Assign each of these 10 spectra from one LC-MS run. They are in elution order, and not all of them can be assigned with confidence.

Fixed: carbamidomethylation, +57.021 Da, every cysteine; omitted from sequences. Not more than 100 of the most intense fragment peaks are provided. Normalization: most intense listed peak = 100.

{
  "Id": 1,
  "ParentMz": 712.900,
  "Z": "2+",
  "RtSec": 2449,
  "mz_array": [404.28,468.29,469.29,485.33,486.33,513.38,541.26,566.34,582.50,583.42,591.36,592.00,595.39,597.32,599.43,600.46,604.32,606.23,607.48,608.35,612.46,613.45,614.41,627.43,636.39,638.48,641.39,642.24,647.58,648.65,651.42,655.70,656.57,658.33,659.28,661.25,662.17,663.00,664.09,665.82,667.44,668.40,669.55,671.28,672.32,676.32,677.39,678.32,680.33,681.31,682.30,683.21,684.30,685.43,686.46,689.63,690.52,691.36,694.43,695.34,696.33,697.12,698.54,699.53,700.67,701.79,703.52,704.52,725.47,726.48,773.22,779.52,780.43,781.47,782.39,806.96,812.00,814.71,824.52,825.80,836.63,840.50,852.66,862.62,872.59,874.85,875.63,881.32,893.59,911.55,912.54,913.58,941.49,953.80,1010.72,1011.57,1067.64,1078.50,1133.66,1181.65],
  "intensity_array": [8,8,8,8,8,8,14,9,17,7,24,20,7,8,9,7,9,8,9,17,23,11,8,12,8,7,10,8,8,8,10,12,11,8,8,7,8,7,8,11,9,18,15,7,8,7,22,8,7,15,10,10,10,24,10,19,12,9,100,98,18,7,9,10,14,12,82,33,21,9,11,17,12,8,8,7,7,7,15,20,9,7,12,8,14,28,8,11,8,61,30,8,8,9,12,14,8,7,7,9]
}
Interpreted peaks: 404.28 -> y4 | 541.26 -> y5 +H | 612.46 -> y6 +A | 725.47 -> y7 +I | 824.52 -> y8 +V | 911.55 -> y9 +S | 1010.72 -> y10 +V | 1067.64 -> y11 +G | 1181.65 -> y12 +N | 513.38 -> b5 | 699.53 -> b7 +SV | 1133.66 -> b11 | 595.39 -> y6-NH3 | 681.31 -> b7-H2O | 485.33 -> a5 | 703.52 -> precursor-H2O^2 | 613.45 -> y6 M+1 | 726.48 -> y7 M+1 | 912.54 -> y9 M+1
First choice: LENGVSVIAHLSGK as its M+1 isotope [high, 99%]
Theoretical neutral mass: 1422.7831 Da
Cleavages seen: 10 of 13
Protein: Translation initiation factor IF-1, chloroplastic (CHLRE_04g218700v5, A0A2K3DU31)
Species: Chlamydomonas reinhardtii
Residues the ladder does not order: L1-E2, S12-K14

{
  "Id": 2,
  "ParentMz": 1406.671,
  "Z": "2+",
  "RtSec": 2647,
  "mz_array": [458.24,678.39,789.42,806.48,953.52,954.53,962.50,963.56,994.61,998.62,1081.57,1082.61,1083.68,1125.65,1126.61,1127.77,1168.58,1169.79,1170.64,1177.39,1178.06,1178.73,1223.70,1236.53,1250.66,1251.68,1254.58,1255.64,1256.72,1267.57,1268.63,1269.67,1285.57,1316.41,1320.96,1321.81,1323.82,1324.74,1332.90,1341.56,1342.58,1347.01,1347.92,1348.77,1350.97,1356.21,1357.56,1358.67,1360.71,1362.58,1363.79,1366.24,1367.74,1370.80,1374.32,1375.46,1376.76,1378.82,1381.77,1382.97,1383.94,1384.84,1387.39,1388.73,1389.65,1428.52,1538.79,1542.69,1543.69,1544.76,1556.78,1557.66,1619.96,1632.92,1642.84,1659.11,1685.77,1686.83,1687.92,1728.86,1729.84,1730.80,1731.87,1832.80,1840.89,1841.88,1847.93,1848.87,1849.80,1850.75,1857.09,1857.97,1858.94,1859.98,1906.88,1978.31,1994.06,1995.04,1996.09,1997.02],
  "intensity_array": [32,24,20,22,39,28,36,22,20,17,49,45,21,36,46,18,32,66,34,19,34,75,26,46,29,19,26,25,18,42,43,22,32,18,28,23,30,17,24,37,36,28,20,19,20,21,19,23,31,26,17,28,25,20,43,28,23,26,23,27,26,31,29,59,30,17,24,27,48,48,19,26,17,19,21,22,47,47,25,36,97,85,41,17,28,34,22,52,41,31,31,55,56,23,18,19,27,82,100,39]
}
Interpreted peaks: 458.24 -> y4 | 678.39 -> y6 +GY | 806.48 -> y7 +Q | 962.50 -> y9 +GV | 1125.65 -> y10 +Y | 1254.58 -> y11 +E | 1543.69 -> y13 +CQ(+0.98) | 1642.84 -> y14 +V | 1729.84 -> y15 +S | 1857.97 -> y16 +Q | 1995.04 -> y17 +H | 1178.06 -> y20^2 +CTV | 1320.96 -> y23^2 +AVD | 953.52 -> b9 | 1081.57 -> b10 +Q | 1168.58 -> b11 +S | 1267.57 -> b12 +V | 1556.78 -> b14 +CQ(+0.98) | 1685.77 -> b15 +E | 1848.87 -> b16 +Y | 1332.90 -> b24^2 | 789.42 -> y7-NH3 | 1840.89 -> y16-NH3 | 1250.66 -> b12-NH3 | 1538.79 -> b14-H2O | 954.53 -> b9 M+1 | 963.56 -> y9 M+1 | 1251.68 -> b12-NH3 M+1 | 1255.64 -> y11 M+1 | 1544.76 -> y13 M+1 | 1686.83 -> b15 M+1 | 1730.80 -> y15 M+1 | 1841.88 -> y16-NH3 M+1 | 1849.80 -> b16 M+1 | 1858.94 -> y16 M+1 | 1996.09 -> y17 M+1
First choice: LGAVDCTVHQSVCQ(+0.98)EYGVQGYPTIK as its M+2 isotope [medium, 80%]; else LGAVDCTVHQ(+0.98)SVCQEYGVQGYPTIK as its M+2 isotope [very low, 10%]
Protein: protein disulfide-isomerase (CHLRE_07g328150v5, A8IHI1)
Species: Chlamydomonas reinhardtii

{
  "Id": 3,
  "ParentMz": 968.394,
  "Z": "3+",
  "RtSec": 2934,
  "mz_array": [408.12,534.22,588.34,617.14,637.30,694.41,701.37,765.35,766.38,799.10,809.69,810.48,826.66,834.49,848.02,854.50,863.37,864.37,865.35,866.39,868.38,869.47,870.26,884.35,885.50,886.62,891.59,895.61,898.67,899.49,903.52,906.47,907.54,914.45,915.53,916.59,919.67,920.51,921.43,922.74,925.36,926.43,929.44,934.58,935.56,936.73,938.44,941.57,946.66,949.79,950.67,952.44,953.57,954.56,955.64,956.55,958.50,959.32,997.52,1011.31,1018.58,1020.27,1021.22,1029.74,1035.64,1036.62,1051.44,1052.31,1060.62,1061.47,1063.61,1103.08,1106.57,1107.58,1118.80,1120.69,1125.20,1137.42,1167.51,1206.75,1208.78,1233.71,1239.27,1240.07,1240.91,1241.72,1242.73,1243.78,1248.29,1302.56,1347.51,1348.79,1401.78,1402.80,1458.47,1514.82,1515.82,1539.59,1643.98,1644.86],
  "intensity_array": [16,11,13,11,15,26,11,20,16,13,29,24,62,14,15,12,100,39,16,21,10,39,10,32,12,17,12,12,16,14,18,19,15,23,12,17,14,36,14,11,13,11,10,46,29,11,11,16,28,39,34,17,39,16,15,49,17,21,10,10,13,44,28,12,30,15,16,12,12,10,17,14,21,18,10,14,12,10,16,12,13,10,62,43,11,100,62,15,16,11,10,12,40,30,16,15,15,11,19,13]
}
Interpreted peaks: 637.30 -> y5 | 863.37 -> y7 +PE | 1035.64 -> y9 +AT | 1106.57 -> y10 +A | 868.38 -> y17^2 | 1248.29 -> y24^2 | 408.12 -> b3 +MFE | 765.35 -> b6 +PME | 866.39 -> b7 +T | 1167.51 -> b10 +DDA | 1539.59 -> b14 | 799.10 -> b15^2 +G | 834.49 -> b16^2 +A | 934.58 -> b18^2 +EA | 1020.27 -> b20^2 +AT | 864.37 -> y7 M+1 | 1036.62 -> y9 M+1 | 1107.58 -> y10 M+1
First choice: MFEPMETDDAGDEAGAEAATPETMTER as its M+1 isotope [fairly high, 90%]
Theoretical neutral mass: 2901.1627 Da
Cleavages seen: 11 of 26
Protein: Uncharacterized protein (CHLRE_16g657550v5, A0A2K3CTA4)
Species: Chlamydomonas reinhardtii
Residues the ladder does not order: M1-E3, P4-E6, D8-A10, G11-A14, A19-T20, P21-E22, T23-R27

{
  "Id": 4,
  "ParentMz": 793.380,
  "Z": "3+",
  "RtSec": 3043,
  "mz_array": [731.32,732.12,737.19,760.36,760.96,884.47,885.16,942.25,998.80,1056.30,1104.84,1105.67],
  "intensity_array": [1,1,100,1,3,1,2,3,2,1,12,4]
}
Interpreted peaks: 942.25 -> y15^2 | 1104.84 -> y18^2 +PDI
First choice: VAPDIDNPDYVHDDKLYNFK [fairly high, 90%]
Theoretical neutral mass: 2377.1226 Da
Cleavages seen: 2 of 19
Protein: Calreticulin (Q9STD3)
Species: Chlamydomonas reinhardtii
Residues the ladder does not order: V1-A2, P3-I5, D6-K20

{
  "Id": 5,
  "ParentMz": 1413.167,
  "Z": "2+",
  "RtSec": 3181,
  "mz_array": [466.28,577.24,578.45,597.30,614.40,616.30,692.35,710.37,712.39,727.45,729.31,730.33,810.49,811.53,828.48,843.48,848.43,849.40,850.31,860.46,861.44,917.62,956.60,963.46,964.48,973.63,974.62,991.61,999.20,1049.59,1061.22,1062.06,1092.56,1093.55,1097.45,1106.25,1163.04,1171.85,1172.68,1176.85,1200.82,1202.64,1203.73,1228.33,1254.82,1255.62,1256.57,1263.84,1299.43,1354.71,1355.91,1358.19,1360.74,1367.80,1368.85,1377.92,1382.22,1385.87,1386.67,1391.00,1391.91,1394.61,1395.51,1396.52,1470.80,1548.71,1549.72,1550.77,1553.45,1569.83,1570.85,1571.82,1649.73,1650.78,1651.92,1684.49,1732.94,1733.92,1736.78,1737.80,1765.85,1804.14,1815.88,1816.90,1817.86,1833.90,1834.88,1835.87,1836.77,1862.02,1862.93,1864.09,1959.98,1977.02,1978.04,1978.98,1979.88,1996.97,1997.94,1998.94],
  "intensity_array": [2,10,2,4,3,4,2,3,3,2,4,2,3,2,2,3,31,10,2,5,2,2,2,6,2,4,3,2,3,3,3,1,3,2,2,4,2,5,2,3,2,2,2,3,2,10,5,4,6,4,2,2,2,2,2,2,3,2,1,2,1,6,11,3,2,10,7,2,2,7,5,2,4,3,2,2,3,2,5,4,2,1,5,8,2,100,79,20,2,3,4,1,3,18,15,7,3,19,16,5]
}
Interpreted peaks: 577.24 -> y4 | 692.35 -> y5 +D | 848.43 -> y7 +GV | 963.46 -> y8 +D | 1092.56 -> y9 +E | 1255.62 -> y10 +Y | 1354.71 -> y11 +V | 1548.71 -> y13 +HG | 1649.73 -> y14 +T | 1736.78 -> y15 +S | 1833.90 -> y16 +P | 917.62 -> y16^2 | 1996.97 -> y17 +Y | 1049.59 -> y18^2 +T | 614.40 -> b6 | 727.45 -> b7 +I | 828.48 -> b8 +T | 991.61 -> b9 +Y | 1470.80 -> b14 | 1569.83 -> b15 +V | 1732.94 -> b16 +Y | 1862.02 -> b17 +E | 1977.02 -> b18 +D | 1394.61 -> y12-NH3 | 1815.88 -> y16-H2O | 1816.90 -> y16-NH3 | 466.28 -> b5-NH3 | 597.30 -> b6-NH3 | 710.37 -> b7-NH3 | 810.49 -> b8-H2O | 973.63 -> b9-H2O | 1959.98 -> b18-NH3 | 849.40 -> y7 M+1 | 964.48 -> y8 M+1 | 1093.55 -> y9 M+1 | 1256.57 -> y10 M+1 | 1549.72 -> y13 M+1 | 1570.85 -> b15 M+1 | 1650.78 -> y14 M+1 | 1733.92 -> b16 M+1 | 1737.80 -> y15 M+1 | 1817.86 -> y16-NH3 M+1 | 1834.88 -> y16 M+1 | 1862.93 -> b17 M+1 | 1978.04 -> b18 M+1 | 1997.94 -> y17 M+1
First choice: NLAALMITYPSTHGVYEDGVDEICR as its M+1 isotope [high, 99%]
Theoretical neutral mass: 2823.3208 Da
Cleavages seen: 14 of 24
Protein: Glycine cleavage system P protein (CHLRE_12g534800v5, A8IVM9)
Species: Chlamydomonas reinhardtii
Residues the ladder does not order: N1-M6, H13-G14, G19-V20, E22-R25

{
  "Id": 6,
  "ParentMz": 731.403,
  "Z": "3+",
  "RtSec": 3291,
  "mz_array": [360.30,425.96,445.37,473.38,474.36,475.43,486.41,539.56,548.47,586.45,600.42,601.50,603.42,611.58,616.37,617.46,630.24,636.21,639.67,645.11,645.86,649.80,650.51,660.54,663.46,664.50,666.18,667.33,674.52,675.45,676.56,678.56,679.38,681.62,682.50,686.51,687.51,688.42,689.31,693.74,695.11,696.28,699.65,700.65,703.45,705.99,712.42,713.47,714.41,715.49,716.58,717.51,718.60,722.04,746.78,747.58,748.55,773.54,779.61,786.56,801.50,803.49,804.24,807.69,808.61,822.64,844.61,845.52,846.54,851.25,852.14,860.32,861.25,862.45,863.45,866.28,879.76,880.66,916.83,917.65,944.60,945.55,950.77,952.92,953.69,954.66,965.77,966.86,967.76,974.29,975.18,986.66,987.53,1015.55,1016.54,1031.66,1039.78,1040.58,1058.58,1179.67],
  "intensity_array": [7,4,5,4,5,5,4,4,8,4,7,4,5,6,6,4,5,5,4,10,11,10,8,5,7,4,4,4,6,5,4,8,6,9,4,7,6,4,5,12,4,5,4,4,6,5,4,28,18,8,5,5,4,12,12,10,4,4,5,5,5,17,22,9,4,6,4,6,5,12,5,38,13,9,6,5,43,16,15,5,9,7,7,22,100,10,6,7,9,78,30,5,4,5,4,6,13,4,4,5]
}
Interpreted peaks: 548.47 -> y4 | 663.46 -> y5 +D | 678.56 -> y11^2 | 746.78 -> y12^2 +H | 803.49 -> y13^2 +I | 860.32 -> y14^2 +I | 916.83 -> y15^2 +I | 974.29 -> y16^2 +D | 649.80 -> y16^3 | 1039.78 -> y17^2 +M | 693.74 -> y17^3 | 360.30 -> b3 +LMD | 473.38 -> b4 +I | 952.92 -> b16^2
First choice: LMDIIIHSLYSNKDIFLR as its M+1 isotope [high, 99%]
Theoretical neutral mass: 2190.1871 Da
Cleavages seen: 10 of 17
Protein: Heat shock protein 90B (HSP90B, A0A220IUF1)
Species: Chlamydomonas reinhardtii
Residues the ladder does not order: S8-K13, I15-F16, L17-R18

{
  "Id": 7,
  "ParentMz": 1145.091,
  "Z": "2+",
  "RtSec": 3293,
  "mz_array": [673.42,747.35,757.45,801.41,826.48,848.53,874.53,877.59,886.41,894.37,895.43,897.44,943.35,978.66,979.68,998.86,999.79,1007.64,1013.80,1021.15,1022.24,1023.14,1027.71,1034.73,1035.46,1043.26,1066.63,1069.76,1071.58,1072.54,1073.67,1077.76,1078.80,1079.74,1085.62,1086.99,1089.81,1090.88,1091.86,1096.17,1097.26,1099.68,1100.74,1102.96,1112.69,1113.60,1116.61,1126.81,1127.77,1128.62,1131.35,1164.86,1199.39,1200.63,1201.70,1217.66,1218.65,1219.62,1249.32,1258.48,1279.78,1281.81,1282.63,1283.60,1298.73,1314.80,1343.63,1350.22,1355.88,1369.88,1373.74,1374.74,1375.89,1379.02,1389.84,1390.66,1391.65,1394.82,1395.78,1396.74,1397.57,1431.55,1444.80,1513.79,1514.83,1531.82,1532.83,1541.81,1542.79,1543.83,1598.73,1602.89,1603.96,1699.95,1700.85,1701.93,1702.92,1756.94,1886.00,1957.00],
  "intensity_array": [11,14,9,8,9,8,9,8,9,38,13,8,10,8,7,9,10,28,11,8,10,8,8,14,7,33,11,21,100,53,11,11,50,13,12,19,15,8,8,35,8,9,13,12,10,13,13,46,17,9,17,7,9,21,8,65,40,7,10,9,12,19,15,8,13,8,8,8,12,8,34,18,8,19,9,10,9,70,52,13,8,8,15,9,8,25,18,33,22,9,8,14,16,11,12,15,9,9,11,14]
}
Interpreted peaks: 747.35 -> y9 | 894.37 -> y10 +F | 1217.66 -> y13 +PLI | 1373.74 -> y14 +R | 1444.80 -> y15 +A | 1531.82 -> y16 +S | 1602.89 -> y17 +A | 1701.93 -> y18 +V | 757.45 -> b8 | 1071.58 -> b11 +SAR | 1281.81 -> b13 +PL | 1394.82 -> b14 +I | 1541.81 -> b15 +F | 1598.73 -> b16 +G | 1699.95 -> b17 +T | 1756.94 -> b18 +G | 1957.00 -> b20 +EA | 1043.26 -> b22^2 +GA | 1078.80 -> b23^2 +A | 1200.63 -> y13-NH3 | 1513.79 -> y16-H2O | 826.48 -> b9-H2O | 897.44 -> b10-H2O | 1007.64 -> y11 or b21^2 | 1886.00 -> y20 or b19 | 895.43 -> y10 M+1 | 1072.54 -> b11 M+1 | 1201.70 -> y13-NH3 M+1 | 1218.65 -> y13 M+1 | 1282.63 -> b13 M+1 | 1374.74 -> y14 M+1 | 1395.78 -> b14 M+1 | 1532.83 -> y16 M+1 | 1542.79 -> b15 M+1 | 1603.96 -> y17 M+1 | 1700.85 -> b17 M+1 | 1702.92 -> y18 M+1
First choice: AEAMAIVASARPLIFGTGEAGAAN as its M+1 isotope [high, 99%]
Theoretical neutral mass: 2287.1631 Da
Cleavages seen: 15 of 23
Protein: Putative truncated hemoglobin (THB1, A8JAR4)
Species: Chlamydomonas reinhardtii
Residues the ladder does not order: A1-I6, P12-L13, E19-A20, G21-A22

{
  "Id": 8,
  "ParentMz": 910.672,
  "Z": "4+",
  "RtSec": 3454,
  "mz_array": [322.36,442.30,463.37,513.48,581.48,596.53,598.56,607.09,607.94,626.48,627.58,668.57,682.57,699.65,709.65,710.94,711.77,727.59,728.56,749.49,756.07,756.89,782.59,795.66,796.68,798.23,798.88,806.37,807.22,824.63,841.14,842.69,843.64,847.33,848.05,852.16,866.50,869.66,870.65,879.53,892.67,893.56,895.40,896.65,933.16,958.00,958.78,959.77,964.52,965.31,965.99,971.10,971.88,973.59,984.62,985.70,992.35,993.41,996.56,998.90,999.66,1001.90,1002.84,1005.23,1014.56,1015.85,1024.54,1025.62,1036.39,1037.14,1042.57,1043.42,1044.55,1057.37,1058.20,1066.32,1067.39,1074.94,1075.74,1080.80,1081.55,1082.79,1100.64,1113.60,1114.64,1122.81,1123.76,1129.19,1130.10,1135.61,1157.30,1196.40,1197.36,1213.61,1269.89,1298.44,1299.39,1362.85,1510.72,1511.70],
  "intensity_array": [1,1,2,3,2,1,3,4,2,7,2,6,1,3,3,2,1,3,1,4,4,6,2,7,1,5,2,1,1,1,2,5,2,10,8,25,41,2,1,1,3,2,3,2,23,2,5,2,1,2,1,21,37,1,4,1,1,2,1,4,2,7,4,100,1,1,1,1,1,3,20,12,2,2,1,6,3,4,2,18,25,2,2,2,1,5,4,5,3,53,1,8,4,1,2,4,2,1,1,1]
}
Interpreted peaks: 869.66 -> y7 | 984.62 -> y8 +D | 1113.60 -> y9 +E | 756.07 -> y12^2 +PYH | 1001.90 -> y17^2 | 1066.32 -> y18^2 +E | 1122.81 -> y19^2 +L | 1196.40 -> y20^2 +F | 1298.44 -> y22^2 +GF | 971.10 -> y25^3 +DAE | 1080.80 -> y28^3 +DLT | 513.48 -> b4 | 626.48 -> b5 +L | 727.59 -> b6 +T | 1042.57 -> b9 +DAE | 1081.55 -> b10-H2O | 627.58 -> b5 M+1 | 728.56 -> b6 M+1 | 870.65 -> y7 M+1 | 985.70 -> y8 M+1 | 1043.42 -> b9 M+1 | 1114.64 -> y9 M+1
First choice: AYYDLTDAEGFFLESPHGIPYHEDGITFEFR as its M+3 isotope [high, 99%]
Theoretical neutral mass: 3635.6521 Da
Cleavages seen: 13 of 30
Protein: Uncharacterized protein (CHLRE_03g203569v5, A0A2K3DZN6)
Species: Chlamydomonas reinhardtii
Residues the ladder does not order: A1-Y3, D7-E9, G10-F11, S15-I19, P20-H22, G25-R31

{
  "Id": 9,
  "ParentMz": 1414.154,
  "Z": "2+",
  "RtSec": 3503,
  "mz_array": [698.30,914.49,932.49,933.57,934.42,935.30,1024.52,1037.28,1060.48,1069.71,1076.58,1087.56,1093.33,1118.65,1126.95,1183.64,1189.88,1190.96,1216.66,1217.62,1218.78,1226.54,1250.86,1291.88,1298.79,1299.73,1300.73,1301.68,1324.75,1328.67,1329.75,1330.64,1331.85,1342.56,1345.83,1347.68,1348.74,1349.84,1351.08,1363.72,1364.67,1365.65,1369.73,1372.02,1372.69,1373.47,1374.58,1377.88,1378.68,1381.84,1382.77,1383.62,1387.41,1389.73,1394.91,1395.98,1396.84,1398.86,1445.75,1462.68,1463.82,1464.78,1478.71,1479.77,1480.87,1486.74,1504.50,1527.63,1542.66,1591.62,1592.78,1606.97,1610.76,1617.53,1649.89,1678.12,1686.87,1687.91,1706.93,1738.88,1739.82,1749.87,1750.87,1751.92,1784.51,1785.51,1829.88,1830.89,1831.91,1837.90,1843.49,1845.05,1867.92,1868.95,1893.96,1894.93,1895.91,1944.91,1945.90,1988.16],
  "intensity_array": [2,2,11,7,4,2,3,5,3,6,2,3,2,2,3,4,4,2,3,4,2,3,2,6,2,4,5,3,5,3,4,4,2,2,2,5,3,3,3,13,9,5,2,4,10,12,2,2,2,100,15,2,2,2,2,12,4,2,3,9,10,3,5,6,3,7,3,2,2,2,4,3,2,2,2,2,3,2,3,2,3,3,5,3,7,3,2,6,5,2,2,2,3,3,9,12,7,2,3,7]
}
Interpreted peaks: 698.30 -> y6 | 1087.56 -> y9 +EFL | 1363.72 -> y11 +FE | 1478.71 -> y12 +D | 1749.87 -> y15 +GTI | 1893.96 -> y17 +GS | 932.49 -> b8 | 1076.58 -> b10 +GS | 1347.68 -> b13 +GTI | 1462.68 -> b14 +D | 1738.88 -> b16 +FE | 1867.92 -> b17 +E | 914.49 -> b8-H2O | 1217.62 -> b12-NH3 | 1329.75 -> b13-H2O | 1330.64 -> b13-NH3 | 1445.75 -> b14-NH3 | 1592.78 -> b15-NH3 | 933.57 -> b8 M+1 | 1218.78 -> b12-NH3 M+1 | 1348.74 -> b13 M+1 | 1364.67 -> y11 M+1 | 1463.82 -> b14 M+1 | 1479.77 -> y12 M+1 | 1868.95 -> b17 M+1 | 1894.93 -> y17 M+1
First choice: MISEIDKDGSGTIDFEEFLTM(+15.99)MTAK as its M+2 isotope [low, 45%]; else MISEIDKDGSGTIDFEEFLTMM(+15.99)TAK as its M+2 isotope [low, 45%]
Protein: Caltractin (P05434)
Species: Chlamydomonas reinhardtii

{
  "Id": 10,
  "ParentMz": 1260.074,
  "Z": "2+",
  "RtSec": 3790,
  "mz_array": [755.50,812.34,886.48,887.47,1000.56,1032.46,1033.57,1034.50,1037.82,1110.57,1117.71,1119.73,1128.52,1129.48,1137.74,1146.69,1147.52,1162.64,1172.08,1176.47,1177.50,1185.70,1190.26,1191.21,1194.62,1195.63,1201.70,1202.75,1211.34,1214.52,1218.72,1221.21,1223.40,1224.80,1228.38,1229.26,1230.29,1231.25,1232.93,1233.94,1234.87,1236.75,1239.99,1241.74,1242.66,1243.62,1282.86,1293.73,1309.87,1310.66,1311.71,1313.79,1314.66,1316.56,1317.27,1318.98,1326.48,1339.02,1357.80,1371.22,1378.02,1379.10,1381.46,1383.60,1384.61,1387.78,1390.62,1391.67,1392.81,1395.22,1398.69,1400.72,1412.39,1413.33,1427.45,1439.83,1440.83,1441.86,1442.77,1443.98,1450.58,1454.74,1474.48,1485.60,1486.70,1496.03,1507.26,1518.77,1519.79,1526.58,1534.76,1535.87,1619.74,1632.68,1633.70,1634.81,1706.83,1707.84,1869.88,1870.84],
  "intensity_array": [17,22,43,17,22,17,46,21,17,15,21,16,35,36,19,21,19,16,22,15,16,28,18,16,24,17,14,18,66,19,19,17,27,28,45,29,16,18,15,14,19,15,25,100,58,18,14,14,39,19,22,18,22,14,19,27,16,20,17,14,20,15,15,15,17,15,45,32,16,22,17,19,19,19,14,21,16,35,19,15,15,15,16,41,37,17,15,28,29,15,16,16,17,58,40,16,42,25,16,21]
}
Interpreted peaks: 886.48 -> y8 | 1033.57 -> y9 +M(+15.99) | 1162.64 -> y10 +E | 1390.62 -> y12 +ID | 1518.77 -> y13 +Q | 1619.74 -> y14 +T | 1706.83 -> y15 +S | 1869.88 -> y16 +Y | 812.34 -> b6 | 1000.56 -> b8 +ST | 1128.52 -> b9 +Q | 1241.74 -> b10 +I | 1485.60 -> b12 +DE | 1632.68 -> b13 +M(+15.99) | 1110.57 -> b9-H2O | 887.47 -> y8 M+1 | 1034.50 -> y9 M+1 | 1242.66 -> b10 M+1 | 1391.67 -> y12 M+1 | 1486.70 -> b12 M+1 | 1519.79 -> y13 M+1 | 1633.70 -> b13 M+1 | 1707.84 -> y15 M+1 | 1870.84 -> y16 M+1
First choice: DIEQYYSTQIDEM(+15.99)PMNVAELI as its M+1 isotope [fairly high, 90%]
Theoretical neutral mass: 2517.1291 Da
Cleavages seen: 9 of 20
Protein: RNA helicase (CHLRE_03g199647v5, A0A2K3DZM1)
Species: Chlamydomonas reinhardtii
Residues the ladder does not order: D1-Y5, P14-I21

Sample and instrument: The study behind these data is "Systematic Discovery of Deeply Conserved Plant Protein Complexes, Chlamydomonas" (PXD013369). Sample origin: Chlamydomonas reinhardtii. Experimental condition: run type: fraction series; material: whole cells; fraction: 50. The sample was digested using trypsin. The spectra were recorded with CID fragmentation. Expect fragment mass errors of up to 0.5 m/z.